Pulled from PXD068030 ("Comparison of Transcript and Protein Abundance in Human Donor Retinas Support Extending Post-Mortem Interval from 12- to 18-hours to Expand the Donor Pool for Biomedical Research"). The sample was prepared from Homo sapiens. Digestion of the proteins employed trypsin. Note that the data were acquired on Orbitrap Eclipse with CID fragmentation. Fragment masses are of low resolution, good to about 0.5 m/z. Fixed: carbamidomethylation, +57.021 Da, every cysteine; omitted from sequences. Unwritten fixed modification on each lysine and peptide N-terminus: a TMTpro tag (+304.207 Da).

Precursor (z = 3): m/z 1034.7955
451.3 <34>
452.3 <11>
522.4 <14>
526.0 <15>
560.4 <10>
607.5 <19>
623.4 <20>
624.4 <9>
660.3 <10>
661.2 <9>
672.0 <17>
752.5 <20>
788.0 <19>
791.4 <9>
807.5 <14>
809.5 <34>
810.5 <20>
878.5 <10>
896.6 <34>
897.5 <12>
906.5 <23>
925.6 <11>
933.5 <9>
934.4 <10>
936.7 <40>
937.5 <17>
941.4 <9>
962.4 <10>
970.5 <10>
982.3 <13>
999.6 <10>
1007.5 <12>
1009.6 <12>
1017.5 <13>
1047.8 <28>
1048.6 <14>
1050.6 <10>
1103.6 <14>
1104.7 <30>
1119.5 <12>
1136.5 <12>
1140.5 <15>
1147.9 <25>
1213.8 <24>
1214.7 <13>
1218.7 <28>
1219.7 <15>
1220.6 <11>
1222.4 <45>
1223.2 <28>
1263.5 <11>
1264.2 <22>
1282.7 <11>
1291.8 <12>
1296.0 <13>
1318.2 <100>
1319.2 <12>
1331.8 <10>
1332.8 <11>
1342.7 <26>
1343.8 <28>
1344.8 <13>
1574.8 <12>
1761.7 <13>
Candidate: FVAISDLYEPIDDGCESQVFCSCS, probability 90%
Mods: only the fixed ones; Elemental formula: C127[13C]7H201N29[15N]2O47S3; Source protein: Rab GDP dissociation inhibitor alpha (GDI1, P31150); Location: 380-403; Taxon: Homo sapiens; Observed mass: 3101.365 Da; Peptide ends: one end was not made by the enzyme
Assigned peaks:
451.3 <34> = unassigned
452.3 <11> = unassigned
522.4 <14> = unassigned
526.0 <15> = unassigned
560.4 <10> = unassigned
607.5 <19> = unassigned
623.4 <20> = unassigned
624.4 <9> = unassigned
660.3 <10> = y5
661.2 <9> = unassigned
672.0 <17> = unassigned
752.5 <20> = unassigned
788.0 <19> = unassigned
791.4 <9> = unassigned
807.5 <14> = unassigned
809.5 <34> = unassigned
810.5 <20> = unassigned
878.5 <10> = unassigned
896.6 <34> = unassigned
897.5 <12> = unassigned
906.5 <23> = unassigned
925.6 <11> = unassigned
933.5 <9> = unassigned
934.4 <10> = unassigned
936.7 <40> = unassigned
937.5 <17> = unassigned
941.4 <9> = unassigned
962.4 <10> = unassigned
970.5 <10> = unassigned
982.3 <13> = unassigned
999.6 <10> = unassigned
1007.5 <12> = unassigned
1009.6 <12> = unassigned
1017.5 <13> = unassigned
1047.8 <28> = unassigned
1048.6 <14> = unassigned
1050.6 <10> = b7
1103.6 <14> = y9
1104.7 <30> = unassigned
1119.5 <12> = unassigned
1136.5 <12> = unassigned
1140.5 <15> = unassigned
1147.9 <25> = unassigned
1213.8 <24> = b8
1214.7 <13> = b8 M+1
1218.7 <28> = unassigned
1219.7 <15> = unassigned
1220.6 <11> = unassigned
1222.4 <45> = b19 2+
1223.2 <28> = unassigned
1263.5 <11> = y10
1264.2 <22> = unassigned
1282.7 <11> = unassigned
1291.8 <12> = unassigned
1296.0 <13> = b20 2+
1318.2 <100> = unassigned
1319.2 <12> = unassigned
1331.8 <10> = unassigned
1332.8 <11> = unassigned
1342.7 <26> = b9
1343.8 <28> = unassigned
1344.8 <13> = unassigned
1574.8 <12> = unassigned
1761.7 <13> = unassigned